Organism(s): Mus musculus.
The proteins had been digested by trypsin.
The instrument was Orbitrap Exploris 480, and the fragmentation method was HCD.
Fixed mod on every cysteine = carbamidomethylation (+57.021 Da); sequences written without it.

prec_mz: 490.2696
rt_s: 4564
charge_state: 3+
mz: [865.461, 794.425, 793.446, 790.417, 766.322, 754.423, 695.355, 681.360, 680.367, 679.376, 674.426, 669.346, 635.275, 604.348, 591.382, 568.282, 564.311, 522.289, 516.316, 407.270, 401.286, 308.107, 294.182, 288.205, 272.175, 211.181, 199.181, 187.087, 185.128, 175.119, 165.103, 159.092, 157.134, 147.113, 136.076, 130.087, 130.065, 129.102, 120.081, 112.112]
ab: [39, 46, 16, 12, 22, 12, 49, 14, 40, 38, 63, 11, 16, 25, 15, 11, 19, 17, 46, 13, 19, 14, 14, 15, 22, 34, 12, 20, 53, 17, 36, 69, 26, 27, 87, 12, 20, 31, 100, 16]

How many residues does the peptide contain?
The peptide is 12 residues long.

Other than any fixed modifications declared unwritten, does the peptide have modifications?
Yes, it has deamidation on N9.

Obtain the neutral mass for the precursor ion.
Computed: 1467.787 Da. Method: (m/z − 1.00728) × 3.

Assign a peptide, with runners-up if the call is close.
KGTAVFWYN[Deamidated]LLR (confidence 99%)

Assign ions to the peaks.
120.081 imm. F; 136.076 imm. Y; 159.092 imm. W; 175.119 y1+; 288.205 y2+; 401.286 y3+; 516.316 y4+; 604.348 b6+; 679.376 y5+; 790.417 b7+; 865.461 y6+

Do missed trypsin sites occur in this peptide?
Yes, 1; the enzyme did not cut after K1.

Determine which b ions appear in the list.
b6 and b7.

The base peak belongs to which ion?
Assignment for m/z 120.081: imm. F, i.e. the immonium ion of phenylalanine.

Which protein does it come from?
Prolyl 4-hydroxylase subunit alpha-2 (P4ha2, Q60716), residues 482 to 493.